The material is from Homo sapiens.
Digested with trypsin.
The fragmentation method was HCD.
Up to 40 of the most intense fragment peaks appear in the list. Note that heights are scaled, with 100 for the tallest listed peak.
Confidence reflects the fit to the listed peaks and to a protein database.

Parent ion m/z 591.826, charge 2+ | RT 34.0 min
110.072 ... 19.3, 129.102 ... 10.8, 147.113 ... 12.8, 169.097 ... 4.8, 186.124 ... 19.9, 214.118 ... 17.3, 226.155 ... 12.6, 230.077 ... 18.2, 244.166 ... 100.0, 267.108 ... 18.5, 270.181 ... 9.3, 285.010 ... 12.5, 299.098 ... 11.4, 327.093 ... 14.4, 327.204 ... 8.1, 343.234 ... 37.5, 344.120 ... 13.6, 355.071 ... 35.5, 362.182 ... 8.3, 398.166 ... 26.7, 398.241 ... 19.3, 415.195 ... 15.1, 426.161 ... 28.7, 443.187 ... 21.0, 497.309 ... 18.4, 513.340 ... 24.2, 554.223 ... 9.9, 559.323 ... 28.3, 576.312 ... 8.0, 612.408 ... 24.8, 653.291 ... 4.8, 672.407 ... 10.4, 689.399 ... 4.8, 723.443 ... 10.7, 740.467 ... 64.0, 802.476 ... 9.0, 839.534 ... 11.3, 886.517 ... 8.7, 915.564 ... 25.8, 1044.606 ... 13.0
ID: GGDNVQVAVVPK
Reliability: confident, 99%
Modified residues: none; Molecular formula: C51H87N15O17; Calculated mass: 1181.6404 Da; Source protein: E3 ubiquitin-protein ligase TRIM45 (TRIM45, Q9H8W5); Residues: 435-446; Neutral mass: 1181.637 Da; Order taken from the database: G1-D3, A8-V9
Labelled peaks:
110.072 ... 19.3 ?, 129.102 ... 10.8 y1-H2O, 147.113 ... 12.8 y1, 169.097 ... 4.8 ?, 186.124 ... 19.9 internal NV-CO, 214.118 ... 17.3 internal NV, 226.155 ... 12.6 y2-H2O, 230.077 ... 18.2 b3, 244.166 ... 100.0 y2, 267.108 ... 18.5 ?, 270.181 ... 9.3 internal VAV, 285.010 ... 12.5 ?, 299.098 ... 11.4 ?, 327.093 ... 14.4 b4-NH3, 327.204 ... 8.1 internal VQV, 343.234 ... 37.5 y3, 344.120 ... 13.6 b4, 355.071 ... 35.5 ?, 362.182 ... 8.3 ?, 398.166 ... 26.7 ?, 398.241 ... 19.3 internal VQVA, 415.195 ... 15.1 a5, 426.161 ... 28.7 b5-NH3, 443.187 ... 21.0 b5, 497.309 ... 18.4 ?, 513.340 ... 24.2 y5, 554.223 ... 9.9 b6-NH3, 559.323 ... 28.3 ?, 576.312 ... 8.0 ?, 612.408 ... 24.8 y6, 653.291 ... 4.8 b7-NH3, 672.407 ... 10.4 ?, 689.399 ... 4.8 ?, 723.443 ... 10.7 y7-NH3, 740.467 ... 64.0 y7, 802.476 ... 9.0 ?, 839.534 ... 11.3 y8, 886.517 ... 8.7 ?, 915.564 ... 25.8 ?, 1044.606 ... 13.0 ?